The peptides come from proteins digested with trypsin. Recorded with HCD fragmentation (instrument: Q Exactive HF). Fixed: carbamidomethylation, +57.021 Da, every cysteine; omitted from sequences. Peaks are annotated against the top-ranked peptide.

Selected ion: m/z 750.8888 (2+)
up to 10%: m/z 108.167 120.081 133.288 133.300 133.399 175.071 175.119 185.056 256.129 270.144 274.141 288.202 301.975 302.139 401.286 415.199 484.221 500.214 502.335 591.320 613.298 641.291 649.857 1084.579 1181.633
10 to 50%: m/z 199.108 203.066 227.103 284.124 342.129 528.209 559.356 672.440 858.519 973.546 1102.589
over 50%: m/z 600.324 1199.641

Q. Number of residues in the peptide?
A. The peptide has 13 residues.

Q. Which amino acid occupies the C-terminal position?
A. The residue is arginine (R).

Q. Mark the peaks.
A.
175.071,a2
175.119,y1
185.056,b2-18
199.108,int. PE-28
203.066,b2
227.103,int. PE
274.141,a3
284.124,b3-18
288.202,y2
342.129,int. PED
401.286,y3
415.199,int. DWL
502.335,y4
528.209,int. PEDW
559.356,y5
591.320,y10-18^2+
600.324,y10^2+
641.291,int. PEDWL
649.857,y11^2+
672.440,y6
858.519,y7
973.546,y8
1084.579,y9-18
1102.589,y9
1181.633,y10-18
1199.641,y10

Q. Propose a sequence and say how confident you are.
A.
#1 DSVPEDWLGTIIR	0.99

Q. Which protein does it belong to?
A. Isopentenyl phosphate kinase (IPK, Q8H1F7), residues 317 to 329; the same sequence is also encoded elsewhere (other genes: 1).